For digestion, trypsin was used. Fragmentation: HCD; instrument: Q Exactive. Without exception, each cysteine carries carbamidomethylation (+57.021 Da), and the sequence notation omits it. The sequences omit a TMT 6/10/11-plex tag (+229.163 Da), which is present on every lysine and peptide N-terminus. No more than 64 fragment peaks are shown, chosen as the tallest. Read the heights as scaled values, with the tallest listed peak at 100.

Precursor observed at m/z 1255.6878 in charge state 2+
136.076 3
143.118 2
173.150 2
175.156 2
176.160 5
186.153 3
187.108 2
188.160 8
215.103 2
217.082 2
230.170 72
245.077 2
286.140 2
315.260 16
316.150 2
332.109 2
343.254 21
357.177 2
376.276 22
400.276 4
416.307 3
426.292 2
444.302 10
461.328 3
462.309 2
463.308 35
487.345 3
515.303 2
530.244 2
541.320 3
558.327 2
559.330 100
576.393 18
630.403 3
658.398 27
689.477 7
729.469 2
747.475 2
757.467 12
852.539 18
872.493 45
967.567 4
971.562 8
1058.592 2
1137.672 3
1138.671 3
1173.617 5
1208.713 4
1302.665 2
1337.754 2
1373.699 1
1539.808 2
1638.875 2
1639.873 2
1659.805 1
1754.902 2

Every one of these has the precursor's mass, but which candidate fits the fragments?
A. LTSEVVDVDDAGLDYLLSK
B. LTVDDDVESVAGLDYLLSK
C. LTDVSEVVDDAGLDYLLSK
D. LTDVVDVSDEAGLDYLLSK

D
The number of matched b and y ions is 12 for A, 13 for B, 14 for C and 22 for D.

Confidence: firm
Ion assignments: 376.276 [y1] | 463.308 [y2] | 576.393 [y3] | 689.477 [y4] | 852.539 [y5] | 967.567 [y6] | 1137.672 [y8] | 1208.713 [y9] | 1337.754 [y10] | 1539.808 [y12] | 1638.875 [y13] | 343.254 [b1] | 444.302 [b2] | 559.330 [b3] | 658.398 [b4] | 757.467 [b5] | 872.493 [b6] | 971.562 [b7] | 1058.592 [b8] | 1173.617 [b9] | 1302.665 [b10] | 1373.699 [b11] | 426.292 [b2-H2O] | 541.320 [b3-H2O] | 315.260 [a1] | 416.307 [a2] | 630.403 [a4] | 729.469 [a5] | 187.108 [int VS] | 215.103 [int DV] | 217.082 [int TD] | 245.077 [int DE] | 286.140 [int GLD] | 316.150 [int TDV] | 332.109 [int SDE] | 357.177 [int AGLD] | 136.076 [immonium Y] | 230.170 [tag ion] | 1138.671 [y8 isotope] | 1639.873 [y13 isotope]